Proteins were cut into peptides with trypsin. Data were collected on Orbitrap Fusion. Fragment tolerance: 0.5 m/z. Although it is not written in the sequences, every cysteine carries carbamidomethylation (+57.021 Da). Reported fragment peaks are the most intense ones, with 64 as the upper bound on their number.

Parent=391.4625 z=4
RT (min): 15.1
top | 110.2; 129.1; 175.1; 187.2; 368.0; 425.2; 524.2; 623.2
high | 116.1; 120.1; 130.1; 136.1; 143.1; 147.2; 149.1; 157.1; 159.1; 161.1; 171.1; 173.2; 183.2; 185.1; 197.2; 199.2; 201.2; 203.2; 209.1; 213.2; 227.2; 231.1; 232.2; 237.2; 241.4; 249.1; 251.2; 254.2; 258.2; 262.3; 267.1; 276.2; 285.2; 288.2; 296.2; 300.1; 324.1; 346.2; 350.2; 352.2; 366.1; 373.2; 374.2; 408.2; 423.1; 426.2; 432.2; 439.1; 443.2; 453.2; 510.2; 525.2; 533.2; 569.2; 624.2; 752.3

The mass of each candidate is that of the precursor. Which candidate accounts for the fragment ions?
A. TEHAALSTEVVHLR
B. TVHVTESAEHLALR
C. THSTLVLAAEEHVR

(A)
b and y ions matched in the spectrum: 15 for A, 5 for B and 4 for C.

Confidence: 99%
Peak labels: y4 524.2, y1 175.1, y3 425.2, y5 or b6 623.2, b3 368.0, Imm-H 110.2, b5 510.2, y2 288.2, b4 439.1, y6 752.3, b2 231.1, y4 13C 525.2, b3-H2O 350.2, y1-H2O 157.1, y3-NH3 408.2, y3 13C 426.2